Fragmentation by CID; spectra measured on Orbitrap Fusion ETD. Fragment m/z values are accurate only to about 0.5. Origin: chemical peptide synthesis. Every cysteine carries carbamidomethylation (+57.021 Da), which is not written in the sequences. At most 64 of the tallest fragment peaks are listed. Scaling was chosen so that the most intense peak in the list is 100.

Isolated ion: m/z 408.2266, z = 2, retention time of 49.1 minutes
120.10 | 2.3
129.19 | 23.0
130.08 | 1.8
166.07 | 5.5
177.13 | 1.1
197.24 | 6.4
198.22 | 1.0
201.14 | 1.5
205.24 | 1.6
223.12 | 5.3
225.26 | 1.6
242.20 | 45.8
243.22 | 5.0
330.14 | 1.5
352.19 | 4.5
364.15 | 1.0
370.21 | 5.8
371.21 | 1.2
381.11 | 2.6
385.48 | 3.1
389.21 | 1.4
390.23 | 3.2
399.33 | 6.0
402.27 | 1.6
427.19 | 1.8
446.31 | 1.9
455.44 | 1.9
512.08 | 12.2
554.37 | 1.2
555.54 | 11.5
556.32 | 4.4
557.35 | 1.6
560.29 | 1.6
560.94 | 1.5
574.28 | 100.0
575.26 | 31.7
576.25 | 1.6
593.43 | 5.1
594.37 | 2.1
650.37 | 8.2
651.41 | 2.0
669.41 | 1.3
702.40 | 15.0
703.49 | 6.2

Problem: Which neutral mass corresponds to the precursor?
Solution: With 1.00728 as the proton mass, (m/z − 1.00728) × 2 = 814.439 Da.

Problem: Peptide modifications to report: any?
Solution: No.

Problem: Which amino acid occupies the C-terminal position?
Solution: F, phenylalanine.

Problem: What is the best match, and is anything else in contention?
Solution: LKFGFGF
Confidence: 99%
Other candidates: none close

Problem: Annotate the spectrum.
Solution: y1 +F (166.07) | y2 +G (223.12) | y3 +F (370.21) | y5 +FG (574.28) | y6 +K (702.40) | b2 +LK (242.20) | b5 +FGF (593.43) | b6 +G (650.37) | y3-H2O (352.19) | parent-H2O++ (399.33) | Imm-F (120.10) | y5 isotope (575.26) | b5 isotope (594.37) | b6 isotope (651.41) | y6 isotope (703.49)

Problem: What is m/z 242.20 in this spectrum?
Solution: The ion observed at m/z 242.20 is b2. It represents the first 2 residues (LK), charge 1+.

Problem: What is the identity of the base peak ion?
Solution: The ion observed at m/z 574.28 is y5. It represents the last 5 residues (FGFGF), charge 1+.

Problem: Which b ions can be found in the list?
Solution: b2, b5 and b6.